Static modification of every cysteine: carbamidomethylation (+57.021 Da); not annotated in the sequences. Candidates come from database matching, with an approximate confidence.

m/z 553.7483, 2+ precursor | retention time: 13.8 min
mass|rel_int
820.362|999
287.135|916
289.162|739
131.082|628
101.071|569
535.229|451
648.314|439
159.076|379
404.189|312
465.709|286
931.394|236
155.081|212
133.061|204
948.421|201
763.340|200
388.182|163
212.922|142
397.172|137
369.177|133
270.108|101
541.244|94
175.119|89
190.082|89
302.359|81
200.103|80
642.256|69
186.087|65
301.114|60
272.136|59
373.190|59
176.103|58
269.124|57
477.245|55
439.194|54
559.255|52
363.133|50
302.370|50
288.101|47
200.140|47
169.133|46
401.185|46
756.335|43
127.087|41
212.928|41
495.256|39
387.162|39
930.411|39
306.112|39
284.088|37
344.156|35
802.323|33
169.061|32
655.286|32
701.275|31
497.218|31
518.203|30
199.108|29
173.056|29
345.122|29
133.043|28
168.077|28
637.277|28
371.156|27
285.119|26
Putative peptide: SAQGDLMDNR, probability 0.99
Mods: none
Matched intensity: 74%
Bond coverage: 8 of 9
From protein: Lpg1974 family pore-forming outer membrane protein (O6C86_10850, A0AAP3HGA8)
Position in protein: 111-120
Taxon: Legionella pneumophila
Neutral mass: 1105.482 Da
Cleavage: one end was not made by the enzyme
Explained peaks:
820.36 → y7
287.14 → b3
289.16 → y2
131.08 → a2
101.07 → imm(Q)
535.23 → y4
648.31 → y5
159.08 → b2
404.19 → y3
465.71 → y8-H2O++
931.39 → y8-NH3
948.42 → y8
763.34 → y6
270.11 → b3-NH3
175.12 → y1
200.10 → internal-AQ
186.09 → internal-QG
301.11 → internal-QGD
272.14 → y2-NH3
269.12 → b3-H2O
387.16 → y3-NH3
930.41 → y8-H2O
344.16 → b4
518.20 → y4-NH3
173.06 → internal-GD

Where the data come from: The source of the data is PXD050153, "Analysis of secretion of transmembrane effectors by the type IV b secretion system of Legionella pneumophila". In terms of species, the sample is from Legionella pneumophila. Digestion enzyme: trypsin. Which instrument and fragmentation? Q Exactive and HCD.